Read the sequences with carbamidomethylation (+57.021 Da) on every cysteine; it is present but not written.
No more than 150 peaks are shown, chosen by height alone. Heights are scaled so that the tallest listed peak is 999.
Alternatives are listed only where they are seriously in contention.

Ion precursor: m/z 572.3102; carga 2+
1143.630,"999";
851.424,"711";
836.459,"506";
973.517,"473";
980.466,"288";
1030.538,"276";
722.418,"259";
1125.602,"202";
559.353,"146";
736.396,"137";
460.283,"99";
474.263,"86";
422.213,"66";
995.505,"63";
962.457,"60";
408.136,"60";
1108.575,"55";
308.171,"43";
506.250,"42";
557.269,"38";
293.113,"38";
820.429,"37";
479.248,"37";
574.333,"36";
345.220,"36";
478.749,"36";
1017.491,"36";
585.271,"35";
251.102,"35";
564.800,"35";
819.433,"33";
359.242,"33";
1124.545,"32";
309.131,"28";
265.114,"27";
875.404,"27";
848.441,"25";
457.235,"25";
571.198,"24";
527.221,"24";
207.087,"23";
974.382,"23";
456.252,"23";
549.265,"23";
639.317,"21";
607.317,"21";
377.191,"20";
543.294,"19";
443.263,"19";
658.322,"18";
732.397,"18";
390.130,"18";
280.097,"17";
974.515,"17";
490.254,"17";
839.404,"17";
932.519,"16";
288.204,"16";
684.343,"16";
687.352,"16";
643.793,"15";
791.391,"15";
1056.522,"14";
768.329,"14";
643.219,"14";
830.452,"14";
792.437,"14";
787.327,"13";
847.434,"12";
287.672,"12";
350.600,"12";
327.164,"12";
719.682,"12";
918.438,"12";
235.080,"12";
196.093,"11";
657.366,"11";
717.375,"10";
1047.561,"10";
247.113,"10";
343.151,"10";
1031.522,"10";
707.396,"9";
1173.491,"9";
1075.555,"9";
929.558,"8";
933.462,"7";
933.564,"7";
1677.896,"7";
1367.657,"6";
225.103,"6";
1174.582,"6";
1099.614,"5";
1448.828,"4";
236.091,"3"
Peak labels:
288.204  y2 +IR
359.242  y3 +A
460.283  y4 +T
559.353  y5 +V
722.418  y6 +Y
836.459  y7 +N
973.517  y8 +H
1030.538  y9 +G
308.171  b3 +LGH
422.213  b4 +N
585.271  b5 +Y
684.343  b6 +V
443.263  y4-NH3
819.433  y7-NH3
478.749  y8-NH3++
839.404  b8-NH3
309.131  int. GHN
479.248  y8-NH3++ M+1
974.515  y8 M+1
ID: LGHNYVTAIR (high, 90%)
Modifications: none
Calculated monoisotopic mass: 1142.6196 Da
Share of listed intensity explained: 36%
Protein: Serotransferrin (Tf, Q921I1)
Position in protein: 334-343
Taxon: Mus musculus
Measured neutral mass: 1142.606 Da
Specificity: one end was not made by the enzyme
Order not shown by the fragments: I9-R10

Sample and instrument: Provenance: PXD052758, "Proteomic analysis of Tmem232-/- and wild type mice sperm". This sample is of Mus musculus origin. Recorded for this sample: material: sperm from caudal epididymis; time: 8 weeks old; multiplexed genotypes: Tmem232 knockout and wild type. Digestion enzyme: trypsin. What were the spectra measured on? timsTOF Pro. Multiply charged fragments may be listed at their singly charged m/z, since the data were charge-deconvoluted.